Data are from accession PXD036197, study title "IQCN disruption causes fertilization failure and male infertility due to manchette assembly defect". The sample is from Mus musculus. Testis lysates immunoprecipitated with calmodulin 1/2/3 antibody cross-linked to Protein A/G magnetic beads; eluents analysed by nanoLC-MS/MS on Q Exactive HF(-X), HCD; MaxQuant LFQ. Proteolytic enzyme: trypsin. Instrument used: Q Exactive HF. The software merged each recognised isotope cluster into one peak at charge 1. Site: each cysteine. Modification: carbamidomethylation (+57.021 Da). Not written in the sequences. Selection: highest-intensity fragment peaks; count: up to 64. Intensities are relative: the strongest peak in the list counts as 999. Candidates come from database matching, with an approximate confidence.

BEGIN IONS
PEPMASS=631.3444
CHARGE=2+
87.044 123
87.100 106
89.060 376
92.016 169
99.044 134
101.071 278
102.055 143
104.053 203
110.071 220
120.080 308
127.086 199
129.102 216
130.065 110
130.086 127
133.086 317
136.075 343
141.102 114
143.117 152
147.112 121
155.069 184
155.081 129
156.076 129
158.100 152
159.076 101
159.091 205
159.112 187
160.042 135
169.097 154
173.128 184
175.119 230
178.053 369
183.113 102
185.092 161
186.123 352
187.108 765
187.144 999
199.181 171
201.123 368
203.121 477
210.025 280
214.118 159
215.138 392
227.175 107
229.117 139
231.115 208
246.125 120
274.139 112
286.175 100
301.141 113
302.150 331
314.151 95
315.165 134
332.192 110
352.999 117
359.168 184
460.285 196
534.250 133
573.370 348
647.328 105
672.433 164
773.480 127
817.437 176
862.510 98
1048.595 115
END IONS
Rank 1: MVTLGLLSDQGK - confident, 99%
Formula: C54H96N14O18S; Precursor mass error: -0.4 ppm; Bond coverage: 6 of 11; Protein match: Steroid 17-alpha-hydroxylase/17,20 lyase (Cyp17a1, P27786); Protein positions: 99-110; Precursor neutral mass: 1260.674 Da; Order taken from the database: M1-V2, T3-L4, G5-L6, S8-D9, Q10-G11
Peak assignments: imm(Q) = 101.071 | imm(M) = 104.053 | y(1)-H2O = 129.102 | y(1)-NH3 = 130.086 | y(1) = 147.112 | y(2)-H2O = 186.123 | y(2)-NH3 = 187.108 | a(2) = 203.121 | b(2) = 231.115 | b(3)-H2O = 314.151 | y(3)-NH3 = 315.165 | y(3) = 332.192 | y(5) = 534.250 | y(6) = 647.328 | y(8) = 817.437